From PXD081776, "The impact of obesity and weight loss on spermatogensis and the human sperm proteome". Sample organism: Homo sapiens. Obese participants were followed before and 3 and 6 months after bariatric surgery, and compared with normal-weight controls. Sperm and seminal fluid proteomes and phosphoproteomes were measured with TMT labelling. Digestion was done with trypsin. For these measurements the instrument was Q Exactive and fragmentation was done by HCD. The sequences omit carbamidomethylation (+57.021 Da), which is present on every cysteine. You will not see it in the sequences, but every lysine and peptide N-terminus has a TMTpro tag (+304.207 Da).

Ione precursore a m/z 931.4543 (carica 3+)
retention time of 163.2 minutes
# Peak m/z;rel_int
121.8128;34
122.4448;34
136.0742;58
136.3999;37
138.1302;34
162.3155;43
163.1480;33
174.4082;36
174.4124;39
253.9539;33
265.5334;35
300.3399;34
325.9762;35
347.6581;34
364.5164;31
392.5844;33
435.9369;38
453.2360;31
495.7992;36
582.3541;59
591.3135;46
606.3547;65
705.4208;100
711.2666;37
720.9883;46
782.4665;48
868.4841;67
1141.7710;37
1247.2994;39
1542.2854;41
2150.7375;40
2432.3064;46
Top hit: GLMVYANQVAS[Phospho]DMM[Oxidation]VSLMK
Confidence: tentative, 50%
Other contenders: GLMVYANQVAS[Phospho]DM[Oxidation]MVSLMK, tentative, 40%
Too few site-determining ions to place the modification firmly.
Source protein: A-kinase anchor protein 4 (AKAP4, Q5JQC9)
Organism: Homo sapiens
Precursor neutral mass: 2791.341 Da
Fragment assignments (best match):
582.3541  y2
782.4665  y4
606.3547  b3
705.4208  b4
868.4841  b5
136.0742  imm(Y)